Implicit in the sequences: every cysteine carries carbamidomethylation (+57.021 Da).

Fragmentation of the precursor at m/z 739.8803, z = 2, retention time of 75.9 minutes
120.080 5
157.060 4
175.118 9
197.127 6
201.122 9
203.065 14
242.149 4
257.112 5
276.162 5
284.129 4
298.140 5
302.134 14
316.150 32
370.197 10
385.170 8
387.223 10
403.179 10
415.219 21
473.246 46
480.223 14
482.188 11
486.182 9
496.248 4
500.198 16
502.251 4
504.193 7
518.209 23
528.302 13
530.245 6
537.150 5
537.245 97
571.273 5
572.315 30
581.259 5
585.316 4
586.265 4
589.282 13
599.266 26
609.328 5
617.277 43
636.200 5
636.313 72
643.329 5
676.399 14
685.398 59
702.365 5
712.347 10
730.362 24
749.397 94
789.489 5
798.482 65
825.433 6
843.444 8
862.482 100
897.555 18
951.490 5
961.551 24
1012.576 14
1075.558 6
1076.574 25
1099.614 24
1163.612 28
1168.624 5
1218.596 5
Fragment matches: 175.118 y1; 480.223 y4; 537.245 y5; 636.313 y6; 749.397 y7; 862.482 y8; 961.551 y9; 1076.574 y10; 1163.612 y11; 203.065 b2; 316.150 b3; 403.179 b4; 518.209 b5; 617.277 b6; 730.362 b7; 843.444 b8; 473.246 y5-CH4SO; 572.315 y6-CH4SO; 685.398 y7-CH4SO; 798.482 y8-CH4SO; 897.555 y9-CH4SO; 1012.576 y10-CH4SO; 1099.614 y11-CH4SO; 298.140 b3-H2O; 385.170 b4-H2O; 500.198 b5-H2O; 599.266 b6-H2O; 712.347 b7-H2O; 825.433 b8-H2O; 589.282 a6; 702.365 a7; 201.122 internal LS; 302.134 internal SDV; 415.219 internal LSDV
Assignment: SDLSDVILVGGM(ox)TR (confidence 99%)
Theoretical neutral mass: 1477.7446 Da; Precursor error: +0.9 ppm; Intensity explained: 84%; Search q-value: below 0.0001; Source protein: Heat shock protein (TGME49_251780, A0A125YYP6); Protein's organism: Toxoplasma gondii; Precursor neutral mass: 1477.746 Da

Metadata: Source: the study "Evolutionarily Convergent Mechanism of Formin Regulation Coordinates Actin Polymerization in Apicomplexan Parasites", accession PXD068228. Sampled organism(s): Toxoplasma gondii ME49. The peptides result from digestion with trypsin. Mass spectrometer: Orbitrap Eclipse.